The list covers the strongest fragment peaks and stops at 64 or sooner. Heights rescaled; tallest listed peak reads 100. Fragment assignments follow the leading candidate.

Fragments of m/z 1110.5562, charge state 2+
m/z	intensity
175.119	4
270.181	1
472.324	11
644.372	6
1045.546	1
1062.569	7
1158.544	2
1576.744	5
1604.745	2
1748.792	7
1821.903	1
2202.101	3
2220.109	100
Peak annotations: 175.119 -> y1 +R | 472.324 -> y4 +LAL | 644.372 -> y6 +GD | 1062.569 -> y9 +FRD | 1821.903 -> y16 | 270.181 -> b3 +GVI | 1158.544 -> b11 | 1576.744 -> b14 +FRD | 1748.792 -> b16 +GD | 1045.546 -> y9-NH3 | 1604.745 -> y14-NH3 | 2220.109 -> precursor
Suggested sequence: GVIESIGC(cam)NIDFRDGDLALR [probable]
PTMs: carbamidomethylation on C8
Formula: C94H154N28O32S
Calculated mass: 2219.1005 Da
Explained intensity: 98%
Bond coverage: 6 of 19
From protein: 2,3-bisphosphoglycerate-independent phosphoglycerate mutase (apgM, A0A060HI05)
Taxon: Nitrososphaera viennensis
Order not fixed by the main ion series: G1-I3, S5-D11, F12-D14, G15-D16, L17-L19

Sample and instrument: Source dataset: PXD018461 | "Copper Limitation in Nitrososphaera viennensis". The sample under study is from Nitrososphaera viennensis EN76. Sample details: strain: EN76; material: cells; treatment: copper limitation (TETA chelator); time: 13 days; extract: TRIzol protein extract. The proteins had been digested by trypsin. Mass spectrometer used: Q Exactive Plus. Charge deconvolution was applied to those fragments whose charge was readable.